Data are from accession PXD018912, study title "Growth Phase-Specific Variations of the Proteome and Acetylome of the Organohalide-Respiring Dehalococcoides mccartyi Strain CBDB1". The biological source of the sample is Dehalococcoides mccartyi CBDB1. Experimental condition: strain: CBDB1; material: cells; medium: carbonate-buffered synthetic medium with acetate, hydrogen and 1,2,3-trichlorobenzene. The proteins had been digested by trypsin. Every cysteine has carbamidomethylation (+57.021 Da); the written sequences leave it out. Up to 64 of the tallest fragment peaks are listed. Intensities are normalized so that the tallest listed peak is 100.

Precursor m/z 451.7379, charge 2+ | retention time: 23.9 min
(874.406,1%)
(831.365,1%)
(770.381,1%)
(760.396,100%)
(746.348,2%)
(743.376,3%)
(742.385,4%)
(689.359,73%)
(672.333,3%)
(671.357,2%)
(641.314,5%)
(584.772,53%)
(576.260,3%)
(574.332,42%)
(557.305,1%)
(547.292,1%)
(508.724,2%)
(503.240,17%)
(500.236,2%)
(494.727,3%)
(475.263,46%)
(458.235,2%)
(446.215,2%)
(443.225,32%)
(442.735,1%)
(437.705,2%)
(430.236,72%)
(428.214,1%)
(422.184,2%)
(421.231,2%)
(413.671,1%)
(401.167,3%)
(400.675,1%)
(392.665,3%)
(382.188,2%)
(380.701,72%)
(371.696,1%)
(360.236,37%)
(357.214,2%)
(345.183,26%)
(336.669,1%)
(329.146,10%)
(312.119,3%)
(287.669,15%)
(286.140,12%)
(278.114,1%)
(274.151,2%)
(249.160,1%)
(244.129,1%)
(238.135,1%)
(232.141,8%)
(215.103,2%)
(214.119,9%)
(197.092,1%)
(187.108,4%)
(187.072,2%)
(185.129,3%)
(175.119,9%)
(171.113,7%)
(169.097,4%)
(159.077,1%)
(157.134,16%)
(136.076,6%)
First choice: [+43.0058]-VADVDKGR
Assignment confidence: medium
Measured neutral mass: 901.461 Da
Ion assignments:
159.077,internal AD-CO
175.119,y1
187.072,internal AD
187.108,internal DV-CO
214.119,b2
215.103,internal DV
232.141,y2
238.135,y4^2
244.129,internal DK
286.140,internal ADV
287.669,y5^2
329.146,b3
336.669,y6-NH3^2
345.183,y6^2
360.236,y3
371.696,y7-H2O^2
380.701,y7^2
401.167,internal ADVD
428.214,b4
442.735,precursor-H2O^2
443.225,precursor-NH3^2
458.235,y4-NH3
475.263,y4
557.305,y5-NH3
574.332,y5
672.333,y6-NH3
689.359,y6
742.385,y7-H2O
743.376,y7-NH3
760.396,y7